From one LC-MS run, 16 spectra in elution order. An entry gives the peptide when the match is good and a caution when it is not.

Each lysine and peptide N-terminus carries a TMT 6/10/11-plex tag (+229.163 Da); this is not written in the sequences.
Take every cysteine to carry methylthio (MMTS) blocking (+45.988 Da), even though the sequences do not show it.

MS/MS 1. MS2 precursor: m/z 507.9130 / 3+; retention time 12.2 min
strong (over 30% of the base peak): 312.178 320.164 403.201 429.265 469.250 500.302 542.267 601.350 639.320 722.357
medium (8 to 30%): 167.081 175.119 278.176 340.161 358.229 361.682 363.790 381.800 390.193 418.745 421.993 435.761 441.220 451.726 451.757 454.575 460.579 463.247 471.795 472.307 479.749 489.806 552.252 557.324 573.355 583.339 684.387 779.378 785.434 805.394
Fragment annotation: 175.119 y1, 312.178 y2, 441.220 y3, 542.267 y4, 639.320 y5, 320.164 y5 2+, 358.229 b2, 429.265 b3, 500.302 b4, 601.350 b5, 722.357 y6-H3PO4, 361.682 y6-H3PO4 2+, 583.339 b5-H2O, 684.387 b6-H2O, 785.434 b7-H3PO4, 472.307 a4, 573.355 a5
Putative peptide: GAAATTT(ph)PTEHR (near certain, 99%)
Error: -1.0 ppm; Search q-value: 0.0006; Taxon: Mus musculus

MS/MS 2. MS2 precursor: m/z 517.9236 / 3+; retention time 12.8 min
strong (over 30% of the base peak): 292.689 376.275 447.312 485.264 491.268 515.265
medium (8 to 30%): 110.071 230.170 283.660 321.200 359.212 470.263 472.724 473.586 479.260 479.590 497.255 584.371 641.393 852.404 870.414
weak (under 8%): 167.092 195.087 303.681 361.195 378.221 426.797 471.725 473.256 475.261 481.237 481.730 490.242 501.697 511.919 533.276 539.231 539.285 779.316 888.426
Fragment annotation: 376.275 y1, 447.312 y2, 584.371 y3, 292.689 y3 2+, 641.393 y4, 321.200 y4 2+, 378.221 y5 2+, 470.263 y7 2+, 359.212 b1, 515.265 b3-H3PO4, 779.316 b5-H2O, 870.414 b7-H3PO4, 485.264 precursor-H3PO4 3+, 511.919 precursor-H2O 3+, 167.092 internal GH-CO, 195.087 internal GH, 110.071 imm(H), 230.170 tag ion
Putative peptide: ESS(ph)PSNGHAK (likely, 75%) / ES(ph)SPSNGHAK (long shot, 20%)
Taxon: Mus musculus

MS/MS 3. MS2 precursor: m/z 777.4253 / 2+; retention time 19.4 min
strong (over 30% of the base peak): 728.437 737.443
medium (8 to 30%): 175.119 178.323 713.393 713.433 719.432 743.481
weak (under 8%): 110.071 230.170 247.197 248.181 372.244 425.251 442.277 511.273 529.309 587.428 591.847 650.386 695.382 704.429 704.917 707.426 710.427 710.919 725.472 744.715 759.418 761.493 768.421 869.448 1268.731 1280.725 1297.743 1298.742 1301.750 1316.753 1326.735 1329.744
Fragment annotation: 175.119 y1, 442.277 y4, 529.309 y5, 713.393 y7, 587.428 b1, 425.251 y4-NH3, 695.382 y7-H2O, 869.448 y9-H3PO4, 743.481 b3-H3PO4, 591.847 b8-H3PO4 2+, 728.437 precursor-H3PO4 2+, 768.421 precursor-H2O 2+, 230.170 tag ion
Putative peptide: KSS(ph)PSSPAVR (very likely, 95%)
Error: -1.3 ppm; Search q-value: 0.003; Taxon: Mus musculus

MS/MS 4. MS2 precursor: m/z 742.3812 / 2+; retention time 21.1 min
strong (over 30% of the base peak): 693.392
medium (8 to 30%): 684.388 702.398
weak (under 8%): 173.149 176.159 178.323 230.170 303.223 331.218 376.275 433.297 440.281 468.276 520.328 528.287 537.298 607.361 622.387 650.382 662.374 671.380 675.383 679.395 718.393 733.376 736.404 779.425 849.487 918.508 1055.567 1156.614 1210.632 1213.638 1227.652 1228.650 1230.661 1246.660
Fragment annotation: 376.275 y1, 433.297 y2, 520.328 y3, 607.361 y4, 736.404 y5, 849.487 y6, 331.218 b1, 468.276 b2, 718.393 y5-H2O, 918.508 y7-H3PO4, 1055.567 y8-H3PO4, 528.287 y8-H3PO4 2+, 537.298 b3-H3PO4, 650.382 b4-H3PO4, 779.425 b5-H3PO4, 303.223 a1, 440.281 a2, 693.392 precursor-H3PO4 2+, 733.376 precursor-H2O 2+, 230.170 tag ion
Putative peptide: THS(ph)IESSGK (near certain, 99%)
Error: -0.5 ppm; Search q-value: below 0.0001; Taxon: Mus musculus

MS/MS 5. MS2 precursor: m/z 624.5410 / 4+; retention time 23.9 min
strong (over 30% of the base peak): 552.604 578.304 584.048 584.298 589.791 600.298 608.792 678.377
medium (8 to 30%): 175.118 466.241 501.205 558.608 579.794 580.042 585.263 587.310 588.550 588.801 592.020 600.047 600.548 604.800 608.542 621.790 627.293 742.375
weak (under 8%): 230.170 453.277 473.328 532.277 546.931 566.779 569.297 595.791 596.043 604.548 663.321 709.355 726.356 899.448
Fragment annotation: 175.118 y1, 466.241 y4, 627.293 y11 2+, 585.263 y15 3+, 742.375 b4, 621.790 b8 2+, 663.321 y6-H3PO4, 578.304 y11-H3PO4 2+, 678.377 b4-CH4SO, 600.047 precursor-H3PO4 4+, 608.542 precursor-CH4SO 4+, 501.205 internal DNRD, 230.170 tag ion, 600.298 precursor-H3PO4 4+ isotope, 600.548 precursor-H3PO4 4+ 2nd isotope, 608.792 precursor-CH4SO 4+ isotope
Putative peptide: M(ox)LHDNRDDPAAPRQS(ph)GSFR (likely, 80%) / M(ox)LHDNRDDPAAPRQSGS(ph)FR (long shot, 5%)
Taxon: Mus musculus

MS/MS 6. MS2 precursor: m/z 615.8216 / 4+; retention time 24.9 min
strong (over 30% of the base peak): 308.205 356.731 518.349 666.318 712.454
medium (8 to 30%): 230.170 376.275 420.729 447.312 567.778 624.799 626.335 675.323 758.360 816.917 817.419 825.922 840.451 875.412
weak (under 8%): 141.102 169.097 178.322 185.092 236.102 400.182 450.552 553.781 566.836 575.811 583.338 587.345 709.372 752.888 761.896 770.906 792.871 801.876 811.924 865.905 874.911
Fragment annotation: 376.275 y1, 447.312 y2, 518.349 y3, 308.205 y4 2+, 712.454 y5, 356.731 y5 2+, 587.345 b3, 567.778 b8 2+, 624.799 b9 2+, 675.323 b10 2+, 874.911 b14 2+, 840.451 b6-H3PO4, 420.729 b6-H3PO4 2+, 575.811 b9-H3PO4 2+, 626.335 b10-H3PO4 2+, 666.318 b10-H2O 2+, 758.360 b12-H2O 2+, 761.896 b13-H3PO4 2+, 801.876 b13-H2O 2+, 825.922 b14-H3PO4 2+, 865.905 b14-H2O 2+, 141.102 internal PA-CO, 169.097 internal PA, 185.092 internal PS, 400.182 internal NTPS, 230.170 tag ion, 875.412 b14 2+ isotope
Putative peptide: NSRPSS(ph)PVNTPSSQPPAAK (likely, 80%) / NSRPS(ph)SPVNTPSSQPPAAK (long shot, 20%)
Taxon: Mus musculus

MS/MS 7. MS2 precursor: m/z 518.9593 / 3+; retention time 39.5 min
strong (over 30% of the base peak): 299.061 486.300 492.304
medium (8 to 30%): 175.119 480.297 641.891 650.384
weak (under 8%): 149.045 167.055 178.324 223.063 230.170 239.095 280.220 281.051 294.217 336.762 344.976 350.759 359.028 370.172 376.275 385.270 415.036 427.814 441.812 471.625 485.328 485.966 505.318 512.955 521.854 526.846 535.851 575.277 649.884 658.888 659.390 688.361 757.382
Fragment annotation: 175.119 y1, 575.277 y5, 688.361 y6, 294.217 b1 2+, 350.759 b2 2+, 370.172 y3-NH3, 757.382 y7-H3PO4, 385.270 b3-H3PO4 2+, 441.812 b4-H3PO4 2+, 485.328 b5-H3PO4 2+, 535.851 b6-H3PO4 2+, 641.891 b8-H3PO4 2+, 486.300 precursor-H3PO4 3+, 512.955 precursor-H2O 3+, 230.170 tag ion
Putative peptide: KLS(ph)ISTPDR (near certain, 99%)
Error: -1.5 ppm; Taxon: Mus musculus

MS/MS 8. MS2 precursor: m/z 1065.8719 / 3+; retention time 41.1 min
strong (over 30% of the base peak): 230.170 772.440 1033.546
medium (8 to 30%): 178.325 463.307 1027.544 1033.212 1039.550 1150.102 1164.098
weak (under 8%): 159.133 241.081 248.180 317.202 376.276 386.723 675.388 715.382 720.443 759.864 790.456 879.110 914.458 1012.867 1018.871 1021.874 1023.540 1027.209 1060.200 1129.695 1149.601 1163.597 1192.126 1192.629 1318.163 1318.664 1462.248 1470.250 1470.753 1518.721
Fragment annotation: 376.276 y1, 463.307 y2, 675.388 y4, 772.440 y5, 386.723 y5 2+, 1129.695 y6, 790.456 y10 2+, 1192.126 y17 2+, 317.202 b1, 715.382 b5-H3PO4, 1518.721 b12-H3PO4, 759.864 b12-H3PO4 2+, 1163.597 b17-H3PO4 2+, 1318.163 b20-H3PO4 2+, 1033.212 precursor-H3PO4 3+, 1060.200 precursor-NH3 3+, 230.170 tag ion, 1164.098 b17-H3PO4 2+ isotope, 1192.629 y17 2+ isotope, 1318.664 b20-H3PO4 2+ isotope
Putative peptide: SLS(ph)TDTSRQESDTVSYKPPDSK (toss-up, 55%) / SLST(ph)DTSRQESDTVSYKPPDSK (long shot, 30%) / other (long shot, 15%)
Taxon: Mus musculus

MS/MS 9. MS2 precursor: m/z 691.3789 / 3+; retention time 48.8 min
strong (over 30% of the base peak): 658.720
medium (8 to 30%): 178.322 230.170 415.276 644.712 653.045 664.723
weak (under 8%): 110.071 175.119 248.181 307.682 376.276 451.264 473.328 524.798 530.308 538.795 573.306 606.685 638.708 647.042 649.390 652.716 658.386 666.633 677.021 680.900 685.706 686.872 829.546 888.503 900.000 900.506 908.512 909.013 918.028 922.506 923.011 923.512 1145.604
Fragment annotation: 175.119 y1, 829.546 y5, 415.276 y5 2+, 307.682 b3 2+, 538.795 b7 2+, 680.900 y10-H3PO4 2+, 1145.604 b8-H3PO4, 573.306 b8-H3PO4 2+, 658.720 precursor-H3PO4 3+, 685.706 precursor-NH3 3+, 230.170 tag ion
Putative peptide: NNRPAFFS(ph)PSLKR (very likely, 90%)
Error: +0.7 ppm; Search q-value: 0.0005

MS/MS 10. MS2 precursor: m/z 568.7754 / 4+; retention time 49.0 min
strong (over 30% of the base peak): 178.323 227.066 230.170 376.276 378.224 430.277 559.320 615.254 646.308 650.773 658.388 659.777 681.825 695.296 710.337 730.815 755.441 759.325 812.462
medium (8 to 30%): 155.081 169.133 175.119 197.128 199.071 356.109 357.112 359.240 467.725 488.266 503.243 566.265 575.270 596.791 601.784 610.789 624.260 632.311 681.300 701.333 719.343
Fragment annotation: 175.119 y1, 359.240 y3, 430.277 y4, 559.320 y5, 658.388 y6, 755.441 y7, 378.224 y7 2+, 812.462 y8, 624.260 b10 2+, 659.777 b11 2+, 695.296 b12 2+, 730.815 b13 2+, 759.325 b14 2+, 467.725 b7-H3PO4 2+, 503.243 b8-H3PO4 2+, 575.270 b10-H3PO4 2+, 615.254 b10-H2O 2+, 610.789 b11-H3PO4 2+, 650.773 b11-H2O 2+, 646.308 b12-H3PO4 2+, 681.825 b13-H3PO4 2+, 710.337 b14-H3PO4 2+, 155.081 internal GP, 169.133 internal PV-CO, 197.128 internal PV, 230.170 tag ion
Putative peptide: S(ph)CVSRGSAGSAAAGPVEAAIR (toss-up, 45%) / SCVSRGS(ph)AGSAAAGPVEAAIR (long shot, 30%) / SCVS(ph)RGSAGSAAAGPVEAAIR (long shot, 25%)
Taxon: Mus musculus

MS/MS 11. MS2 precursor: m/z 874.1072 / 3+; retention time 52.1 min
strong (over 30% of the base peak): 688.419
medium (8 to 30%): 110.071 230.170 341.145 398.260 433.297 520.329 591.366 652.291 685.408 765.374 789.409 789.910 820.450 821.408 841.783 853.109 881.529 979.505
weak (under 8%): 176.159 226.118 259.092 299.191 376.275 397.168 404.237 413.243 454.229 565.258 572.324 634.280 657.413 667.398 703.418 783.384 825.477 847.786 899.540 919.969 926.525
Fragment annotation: 376.275 y1, 433.297 y2, 520.329 y3, 591.366 y4, 688.419 y5, 825.477 y6, 413.243 y6 2+, 926.525 y7, 821.408 y13 2+, 397.168 b1, 783.384 b5, 979.505 b7, 404.237 y6-H2O 2+, 789.409 y13-CH4SO 2+, 398.260 b2-H3PO4, 565.258 b3-H2O, 572.324 b4-H3PO4, 652.291 b4-H2O, 685.408 b5-H3PO4, 765.374 b5-H2O, 881.529 b7-H3PO4, 226.118 internal PQ, 341.145 internal PQD, 454.229 internal PQDI, 110.071 imm(H), 230.170 tag ion, 789.910 y13-CH4SO 2+ isotope
Putative peptide: S(ph)VSSIPVPQDIM(ox)DTHPASGK (near certain, 99%)
Error: -0.9 ppm; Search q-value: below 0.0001; Taxon: Mus musculus

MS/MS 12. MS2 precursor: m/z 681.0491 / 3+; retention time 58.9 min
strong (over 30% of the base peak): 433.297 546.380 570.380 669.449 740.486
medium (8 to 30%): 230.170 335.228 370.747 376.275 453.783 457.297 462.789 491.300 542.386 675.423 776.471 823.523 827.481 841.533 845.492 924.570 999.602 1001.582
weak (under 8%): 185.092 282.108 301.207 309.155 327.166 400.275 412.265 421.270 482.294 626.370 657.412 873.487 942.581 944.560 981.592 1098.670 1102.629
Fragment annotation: 376.275 y1, 433.297 y2, 546.380 y3, 675.423 y4, 776.471 y5, 301.207 b1, 400.275 b2, 457.297 b3, 570.380 b4, 669.449 b5, 740.486 b6, 841.533 b7, 942.581 b8, 999.602 b9, 1098.670 b10, 657.412 y4-H2O, 845.492 y6-H3PO4, 944.560 y7-H3PO4, 1001.582 y8-H3PO4, 1102.629 y9-H3PO4, 823.523 b7-H2O, 924.570 b8-H2O, 981.592 b9-H2O, 542.386 a4, 230.170 tag ion
Putative peptide: AVGIVATTGVS(ph)TEIGK (very likely, 95%)
Error: -0.9 ppm; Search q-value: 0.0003; Taxon: Mus musculus

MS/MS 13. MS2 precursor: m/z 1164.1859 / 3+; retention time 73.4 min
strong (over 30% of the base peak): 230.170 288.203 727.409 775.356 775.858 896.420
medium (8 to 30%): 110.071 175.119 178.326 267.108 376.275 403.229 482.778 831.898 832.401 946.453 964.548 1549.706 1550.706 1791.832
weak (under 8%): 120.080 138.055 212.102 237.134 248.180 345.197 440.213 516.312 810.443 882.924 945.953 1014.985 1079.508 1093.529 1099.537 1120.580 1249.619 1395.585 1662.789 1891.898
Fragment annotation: 175.119 y1, 288.203 y2, 403.229 y3, 516.312 y4, 727.409 y6, 345.197 b1, 964.548 b4, 482.778 b4 2+, 1549.706 b9, 775.356 b9 2+, 1662.789 b10, 831.898 b10 2+, 1791.832 b11, 896.420 b11 2+, 945.953 b12 2+, 810.443 y7-H3PO4, 212.102 internal PN, 237.134 internal VH, 267.108 internal HE, 440.213 internal PNID, 110.071 imm(H), 120.080 imm(F), 230.170 tag ion, 775.858 b9 2+ isotope, 832.401 b10 2+ isotope, 946.453 b12 2+ isotope, 1550.706 b9 isotope
Putative peptide: DKFDSCSFDLEVHES(ph)TGTT(ph)PNIDIR (toss-up, 50%) / DKFDSCSFDLEVHESTGT(ph)T(ph)PNIDIR (long shot, 25%) / DKFDSCSFDLEVHEST(ph)GTT(ph)PNIDIR (long shot, 20%)
Taxon: Mus musculus

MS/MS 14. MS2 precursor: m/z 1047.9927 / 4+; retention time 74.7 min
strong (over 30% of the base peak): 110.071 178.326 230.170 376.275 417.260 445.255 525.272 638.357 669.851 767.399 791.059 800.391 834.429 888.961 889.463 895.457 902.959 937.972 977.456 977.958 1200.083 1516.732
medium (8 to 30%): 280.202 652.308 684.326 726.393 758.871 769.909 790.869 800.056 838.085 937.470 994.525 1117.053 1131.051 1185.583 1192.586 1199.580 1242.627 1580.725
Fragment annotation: 376.275 y1, 525.272 y2, 638.357 y3, 767.399 y4, 895.457 y5, 994.525 y6, 669.851 b7 2+, 726.393 b8 2+, 769.909 b9 2+, 834.429 b10 2+, 902.959 b11 2+, 977.456 b12 2+, 684.326 b13 3+, 1131.051 b15 2+, 1199.580 b16 2+, 800.056 b16 3+, 1192.586 y8-H3PO4, 1580.725 y12-H3PO4, 790.869 y12-H3PO4 2+, 445.255 internal PPLH, 110.071 imm(H), 230.170 tag ion, 800.391 b16 3+ isotope, 977.958 b12 2+ isotope, 1200.083 b16 2+ isotope
Putative peptide: ESEKENYLSEHCPPLHIPGSM(ox)S(ph)EVQELCK (likely, 80%) / ESEKENYLSEHCPPLHIPGS(ph)M(ox)SEVQELCK (long shot, 20%)
Taxon: Mus musculus

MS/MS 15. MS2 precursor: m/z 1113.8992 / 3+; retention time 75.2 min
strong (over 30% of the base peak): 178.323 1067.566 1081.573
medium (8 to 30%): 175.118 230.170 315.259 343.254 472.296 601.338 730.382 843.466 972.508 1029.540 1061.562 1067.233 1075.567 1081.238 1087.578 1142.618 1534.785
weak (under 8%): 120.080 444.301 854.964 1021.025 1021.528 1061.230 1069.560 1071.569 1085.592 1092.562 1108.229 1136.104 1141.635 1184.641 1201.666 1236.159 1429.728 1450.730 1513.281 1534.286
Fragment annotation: 175.118 y1, 1201.666 y10, 343.254 b1, 472.296 b2, 601.338 b3, 730.382 b4, 843.466 b5, 972.508 b6, 1085.592 b7, 1142.618 b8, 1534.785 b12, 1184.641 y10-NH3, 1429.728 b11-H2O, 1021.025 b17-H3PO4 2+, 1069.560 b18-H3PO4 2+, 1534.286 b26-H3PO4 2+, 315.259 a1, 444.301 a2, 1081.238 precursor-H3PO4 3+, 1108.229 precursor-NH3 3+, 120.080 imm(F), 230.170 tag ion, 1021.528 b17-H3PO4 2+ isotope
Putative peptide: LEEELELGFSASPPSRS(ph)PPRFELSSLR (likely, 75%) / LEEELELGFSASPPS(ph)RSPPRFELSSLR (long shot, 10%) / other (long shot, 15%)
Taxon: Mus musculus

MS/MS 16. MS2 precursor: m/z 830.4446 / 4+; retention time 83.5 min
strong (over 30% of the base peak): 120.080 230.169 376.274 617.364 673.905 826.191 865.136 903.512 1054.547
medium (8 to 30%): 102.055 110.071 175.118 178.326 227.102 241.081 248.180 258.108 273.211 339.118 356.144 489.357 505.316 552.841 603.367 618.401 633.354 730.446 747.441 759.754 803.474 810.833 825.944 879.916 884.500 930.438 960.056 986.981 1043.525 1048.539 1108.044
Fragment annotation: 376.274 y1, 489.357 y2, 618.401 y3, 747.441 y4, 633.354 y8 2+, 879.916 y12 2+, 930.438 y13 2+, 986.981 y14 2+, 1043.525 y15 2+, 1108.044 y16 2+, 552.841 b5 2+, 617.364 b6 2+, 673.905 b7 2+, 730.446 b8 2+, 825.944 precursor-H2O 4+, 826.191 precursor-NH3 4+, 258.108 internal QE, 102.055 imm(E), 120.080 imm(F), 230.169 tag ion
Putative peptide: KQFLEELLTTQCDRFSQEEIK (near certain, 99%)
Error: -3.5 ppm; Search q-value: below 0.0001

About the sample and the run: Sample species: Mus musculus. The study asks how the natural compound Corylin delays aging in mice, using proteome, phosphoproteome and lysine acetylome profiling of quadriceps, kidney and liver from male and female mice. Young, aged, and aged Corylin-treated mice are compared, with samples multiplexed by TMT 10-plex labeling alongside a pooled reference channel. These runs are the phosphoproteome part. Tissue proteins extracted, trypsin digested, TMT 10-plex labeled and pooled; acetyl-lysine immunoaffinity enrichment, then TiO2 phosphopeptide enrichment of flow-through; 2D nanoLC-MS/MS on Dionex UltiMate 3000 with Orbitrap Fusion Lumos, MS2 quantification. The sample: strain: C57BL/6J; material: quadriceps muscle; extract: TiO2 phosphopeptide enrichment (acetyl-lysine flow-through); sex: female; mixed groups: young, aged, aged + Corylin, pooled reference. Protein digestion was performed with trypsin. Measured on Orbitrap Fusion Lumos.